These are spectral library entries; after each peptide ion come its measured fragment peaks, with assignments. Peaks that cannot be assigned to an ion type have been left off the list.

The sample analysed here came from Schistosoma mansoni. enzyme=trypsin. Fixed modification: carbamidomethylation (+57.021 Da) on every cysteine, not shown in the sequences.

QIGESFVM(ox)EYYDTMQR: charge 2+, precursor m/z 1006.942
- 175.1191 | 30 y(1)
- 214.1553 | 57 a(2)
- 224.1398 | 12 b(2)-18
- 225.1238 | 12 b(2)-17
- 242.1512 | 13 b(2)
- 256.0935 | 11 int. GES-18
- 274.1038 | 8 int. GES
- 299.1708 | 9 b(3)
- 434.2161 | 12 y(3)
- 535.2667 | 67 y(4)
- 650.2951 | 20 y(5)
- 813.3605 | 24 y(6)
- 976.4209 | 62 y(7)
- 1105.4629 | 51 y(8)
- 1188.4954 | 100 y(9)-64
- 1287.5623 | 51 y(10)-64
- 1434.6359 | 40 y(11)-64
- 1521.6615 | 34 y(12)-64
Reliability: 0.99